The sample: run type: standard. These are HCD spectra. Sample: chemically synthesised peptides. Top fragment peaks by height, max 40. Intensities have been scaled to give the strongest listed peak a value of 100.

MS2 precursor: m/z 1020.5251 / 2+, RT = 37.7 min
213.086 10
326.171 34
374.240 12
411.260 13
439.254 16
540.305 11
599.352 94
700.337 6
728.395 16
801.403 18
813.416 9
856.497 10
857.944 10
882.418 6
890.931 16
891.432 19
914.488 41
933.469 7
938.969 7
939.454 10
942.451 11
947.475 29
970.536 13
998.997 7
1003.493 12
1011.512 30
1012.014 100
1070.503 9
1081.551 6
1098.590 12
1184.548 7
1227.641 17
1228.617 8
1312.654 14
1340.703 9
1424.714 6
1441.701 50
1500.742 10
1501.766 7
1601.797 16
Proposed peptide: PDLITC[Carbamidomethyl]LEQNKEPQNIK
Confidence: 99%
Lower-ranked matches: none in contention
PTMs: carbamidomethylation on C6 | Monoisotopic mass: 2039.0357 Da | Precursor error: -0.0 ppm | Intensity explained: 92% | Bonds covered: 14 of 16 | Observed mass: 2039.036 Da | Stretches of unproven order: P1-D2, P13-Q14
Annotation:
y3 +NIK 374.24
y5 +PQ 599.35
y6 +E 728.40
y7 +K 856.50
y8 +N 970.54
y9 +Q 1098.59
y10 +E 1227.64
y11 +L 1340.70
y12 +C[Carbamidomethyl] 1500.74
y13 +T 1601.80
y13++ 801.40
y14++ +I 857.94
y15++ +L 914.49
b2 +PD 213.09
b3 +L 326.17
b4 +I 439.25
b5 +T 540.31
b6 +C[Carbamidomethyl] 700.34
b7 +L 813.42
b8 +E 942.45
b9 +Q 1070.50
b10 +N 1184.55
b11 +K 1312.65
b12 +E 1441.70
b15++ +PQN 890.93
b16++ +I 947.48
y9-NH3 1081.55
b15-NH3++ 882.42
b16-NH3++ 938.97
a4 411.26
parent-H2O++ 1011.51
parent-NH3++ 1012.01
b15++ iso1 891.43